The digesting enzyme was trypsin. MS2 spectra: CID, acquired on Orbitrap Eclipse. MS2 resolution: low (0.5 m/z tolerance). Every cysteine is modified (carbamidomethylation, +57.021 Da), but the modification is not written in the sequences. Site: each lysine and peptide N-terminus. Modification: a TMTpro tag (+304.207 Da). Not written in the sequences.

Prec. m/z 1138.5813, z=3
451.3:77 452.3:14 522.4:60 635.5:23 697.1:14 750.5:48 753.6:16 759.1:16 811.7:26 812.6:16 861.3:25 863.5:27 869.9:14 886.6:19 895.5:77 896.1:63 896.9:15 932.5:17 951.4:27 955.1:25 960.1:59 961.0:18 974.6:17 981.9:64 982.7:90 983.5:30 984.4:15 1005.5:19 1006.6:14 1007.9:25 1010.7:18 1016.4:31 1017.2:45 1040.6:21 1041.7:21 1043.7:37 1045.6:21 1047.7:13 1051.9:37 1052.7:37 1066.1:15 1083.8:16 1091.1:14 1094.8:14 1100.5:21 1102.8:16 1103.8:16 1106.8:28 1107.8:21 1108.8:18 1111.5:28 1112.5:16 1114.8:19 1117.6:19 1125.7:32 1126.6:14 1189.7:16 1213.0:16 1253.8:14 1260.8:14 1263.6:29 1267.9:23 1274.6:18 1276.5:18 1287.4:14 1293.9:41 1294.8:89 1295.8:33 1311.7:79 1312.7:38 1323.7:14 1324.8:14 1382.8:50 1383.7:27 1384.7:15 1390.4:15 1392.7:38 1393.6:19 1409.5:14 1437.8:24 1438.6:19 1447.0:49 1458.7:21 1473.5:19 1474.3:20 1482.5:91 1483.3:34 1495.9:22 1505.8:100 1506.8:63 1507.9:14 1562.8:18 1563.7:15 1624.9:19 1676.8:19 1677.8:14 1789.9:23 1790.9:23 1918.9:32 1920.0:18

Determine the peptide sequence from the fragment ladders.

The 3+ precursor at m/z 1138.5813 corresponds to a neutral mass of 3412.722 Da.

y ladder from the C-terminus, baseline water + proton = 19.018:
y1 451.3: +432.3 = K(+304.21)
y2 522.4: +71.1 = A
y3 635.5: +113.1 = L/I
y4 750.5: +115.0 = D
y5 863.5: +113.0 = L/I
y6 1010.7: +147.2 = tentatively F, or M(+15.99)
y7 1125.7: +115.0 = D
y8 1311.7: +186.0 = W
y9 1382.8: +71.1 = A
y10 1495.9: +113.1 = L/I
y11 1624.9: +129.0 = E
End of the y ladder to MH+: 1788.8 = a gap (residues unknown)

b ladder (N-terminus first), start = proton (1.007):
b? 1005.5: +1004.5 = a gap (residues unknown)
b? 1263.6: +258.1 = tentatively E + E
b? 1392.7: +129.1 = E
b? 1505.8: +113.1 = L/I
b? 1562.8: +57.0 = G
b? 1676.8: +114.0 = N
b? 1789.9: +113.1 = L/I
b? 1918.9: +129.0 = E

Partial sequence: [1004.5][258.1]ELGNLELAWD[147.2]LDLAK. L = Leu or Ile.

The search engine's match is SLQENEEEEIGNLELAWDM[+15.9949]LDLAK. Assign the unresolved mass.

[+304.2071]-SLQENE accounts for the 1004.5 gap (calc. 1004.510).
EE accounts for the 258.1 gap (calc. 258.085).
M[+15.9949] accounts for the 147.2 gap (calc. 147.035).
Its calculated mass is 3412.721 Da, and the precursor gives 3412.722.

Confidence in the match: very strong
What each peak is: 1505.8 (b10), 1482.5 (b23²⁺), 1311.7 (y8), 451.3 (y1), 895.5 (b13²⁺), 1506.8 (b10 isotope), 522.4 (y2), 960.1 (b14²⁺), 1382.8 (y9), 1447.0 (b22²⁺), 750.5 (y4), 1312.7 (y8 isotope), 1392.7 (b9), 1051.9 (b16²⁺), 1125.7 (y7), 1918.9 (b14), 1016.4 (b15²⁺), 1263.6 (b8), 1383.7 (y9 isotope), 863.5 (y5), 955.1 (y14²⁺), 1437.8 (b22-H2O²⁺), 635.5 (y3), 1789.9 (b13), 1790.9 (b13 isotope), 1495.9 (y10), 1117.6 (b7-NH3), 1393.6 (b9 isotope), 1005.5 (b6), 886.6 (b13-H2O²⁺), 1676.8 (b12), 1624.9 (y11), 1920.0 (b14 isotope), 1562.8 (b11), 1010.7 (y6), 1563.7 (b11 isotope), 1390.4 (b21²⁺), 1006.6 (b6 isotope), 1323.7 (b20-H2O²⁺), 1126.6 (y7 isotope), 1260.8 (y19-H2O²⁺), 1677.8 (b12 isotope), 452.3 (y1 isotope)